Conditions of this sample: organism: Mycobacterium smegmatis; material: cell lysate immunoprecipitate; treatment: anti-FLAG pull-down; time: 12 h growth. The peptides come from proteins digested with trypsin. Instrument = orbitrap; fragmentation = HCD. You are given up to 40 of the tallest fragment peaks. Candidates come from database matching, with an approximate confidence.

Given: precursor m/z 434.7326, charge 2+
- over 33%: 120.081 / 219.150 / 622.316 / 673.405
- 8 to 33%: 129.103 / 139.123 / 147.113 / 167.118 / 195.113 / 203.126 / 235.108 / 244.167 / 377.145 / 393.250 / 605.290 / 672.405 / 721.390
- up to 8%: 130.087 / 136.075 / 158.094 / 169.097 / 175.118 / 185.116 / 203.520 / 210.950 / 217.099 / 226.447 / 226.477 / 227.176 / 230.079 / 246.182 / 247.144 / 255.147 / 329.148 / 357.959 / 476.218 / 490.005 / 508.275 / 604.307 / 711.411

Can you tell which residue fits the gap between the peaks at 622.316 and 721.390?
The step is 99.074; valine (V) has residue mass 99.068 and matches it.

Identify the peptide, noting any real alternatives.
FVNDFVK, probability 99%

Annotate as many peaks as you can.
y1 (147.113), y2 (246.182), y3 (393.250), y4 (508.275), y5 (622.316), y6 (721.390), b2 (247.144), b4 (476.218), y1-18 (129.103), y1-17 (130.087), y5-18 (604.307), y5-17 (605.290), a2 (219.150), internal-ND (230.079), internal-VND (329.148), internal-NDF (377.145), immonium F (120.081)

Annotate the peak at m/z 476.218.
m/z 476.218 is labelled b4, which refers to the first 4 residues (FVND), charge 1+.

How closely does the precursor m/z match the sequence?
theoretical_mz=434.7318; error=+1.8 ppm.

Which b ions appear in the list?
b2 and b4.

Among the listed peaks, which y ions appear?
y1, y2, y3, y4, y5 and y6.